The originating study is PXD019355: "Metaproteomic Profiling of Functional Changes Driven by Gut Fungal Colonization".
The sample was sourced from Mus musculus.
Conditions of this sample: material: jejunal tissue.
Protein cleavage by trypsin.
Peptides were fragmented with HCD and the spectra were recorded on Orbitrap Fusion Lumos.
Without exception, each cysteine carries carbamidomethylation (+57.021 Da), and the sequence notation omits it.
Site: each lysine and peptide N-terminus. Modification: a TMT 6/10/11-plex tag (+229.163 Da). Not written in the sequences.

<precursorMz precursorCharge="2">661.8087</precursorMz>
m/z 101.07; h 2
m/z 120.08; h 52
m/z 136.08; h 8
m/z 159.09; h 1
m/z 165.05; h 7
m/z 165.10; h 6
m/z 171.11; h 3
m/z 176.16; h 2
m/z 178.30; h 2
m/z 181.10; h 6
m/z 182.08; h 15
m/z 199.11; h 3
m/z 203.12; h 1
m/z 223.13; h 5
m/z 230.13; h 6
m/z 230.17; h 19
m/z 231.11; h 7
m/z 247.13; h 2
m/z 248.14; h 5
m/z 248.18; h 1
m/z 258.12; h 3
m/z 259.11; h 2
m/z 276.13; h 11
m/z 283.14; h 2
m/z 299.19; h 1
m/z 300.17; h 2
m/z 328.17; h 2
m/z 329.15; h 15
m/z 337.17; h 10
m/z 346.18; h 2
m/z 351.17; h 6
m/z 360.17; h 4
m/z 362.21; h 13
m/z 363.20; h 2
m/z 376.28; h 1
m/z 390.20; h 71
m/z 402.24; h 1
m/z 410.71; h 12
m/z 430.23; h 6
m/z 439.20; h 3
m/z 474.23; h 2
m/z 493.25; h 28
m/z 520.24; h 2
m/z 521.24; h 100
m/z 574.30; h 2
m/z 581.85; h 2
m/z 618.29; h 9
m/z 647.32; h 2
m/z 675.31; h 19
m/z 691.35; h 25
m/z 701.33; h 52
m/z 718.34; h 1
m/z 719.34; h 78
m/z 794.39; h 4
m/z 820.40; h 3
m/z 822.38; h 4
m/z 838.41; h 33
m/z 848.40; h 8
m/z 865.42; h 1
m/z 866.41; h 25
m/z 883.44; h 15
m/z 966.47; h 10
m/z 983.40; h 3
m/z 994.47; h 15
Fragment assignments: 182.08 is y1, 329.15 is y2, 390.20 is b1, 521.24 is b2, 618.29 is b3, 719.34 is b4, 866.41 is b5, 994.47 is b6, 439.20 is y3-H2O, 701.33 is b4-H2O, 848.40 is b5-H2O, 362.21 is a1, 493.25 is a2, 691.35 is a4, 838.41 is a5, 966.47 is a6, 171.11 is int(PT-CO), 181.10 is int(PT-H2O), 199.11 is int(PT), 248.14 is int(FQ-CO), 276.13 is int(FQ), 328.17 is int(PTF-H2O), 346.18 is int(PTF), 474.23 is int(PTFQ), 101.07 is immonium Q, 120.08 is immonium F, 136.08 is immonium Y, 230.17 is cleaved tag
Suggested sequence: CMPTFQFY - 99%
PTMs: only the fixed ones
Formula: C59[13C]4H88N11[15N]O15S2
Error: -0.7 ppm
Intensity explained: 80%
Bonds covered: 7 of 7
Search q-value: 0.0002
Protein match: Thioredoxin (Txn, P10639)
Organism: Mus musculus
Observed mass: 1321.603 Da
Termini: one end was not made by the enzyme
Order not fixed by the main ion series: none